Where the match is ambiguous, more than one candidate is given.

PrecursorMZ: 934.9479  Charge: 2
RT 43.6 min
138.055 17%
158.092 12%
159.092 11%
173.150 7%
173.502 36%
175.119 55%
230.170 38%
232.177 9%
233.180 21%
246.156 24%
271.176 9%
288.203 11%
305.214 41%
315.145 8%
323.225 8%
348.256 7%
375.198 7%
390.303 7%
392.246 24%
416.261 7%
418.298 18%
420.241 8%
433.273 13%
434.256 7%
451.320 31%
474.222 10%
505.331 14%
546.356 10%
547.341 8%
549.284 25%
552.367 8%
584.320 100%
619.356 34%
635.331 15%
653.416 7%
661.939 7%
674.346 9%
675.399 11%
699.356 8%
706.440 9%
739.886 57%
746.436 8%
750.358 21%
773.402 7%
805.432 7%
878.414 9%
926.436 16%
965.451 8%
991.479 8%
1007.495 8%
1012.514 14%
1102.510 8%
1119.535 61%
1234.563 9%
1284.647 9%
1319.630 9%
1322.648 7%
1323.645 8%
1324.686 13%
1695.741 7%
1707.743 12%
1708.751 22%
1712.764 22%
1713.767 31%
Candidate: (tmtpro)-SNEDQSMGNWQIR, 0.99
Precursor error: +0.3 ppm | Explained intensity: 31% | Cleavages seen: 9 of 12 | Stretches of unproven order: N2-E3, G8-W10
What each peak is:
mz,ion
158.09,y1-NH3
159.09,immonium W
175.12,y1
271.18,y2-NH3
288.20,y2
305.21,whole tag
392.25,b1
416.26,y3
635.33,b3
699.36,y5-NH3
750.36,b4
773.40,y6
878.41,b5
926.44,precursor-NH3++
965.45,b6
991.48,y8
1102.51,y9-NH3
1119.54,y9
1234.56,y10

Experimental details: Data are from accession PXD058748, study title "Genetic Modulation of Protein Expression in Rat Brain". The sample derives from Rattus norvegicus. The sample: material: whole brain. Digest: trypsin. Run on Orbitrap Fusion, fragmented with HCD.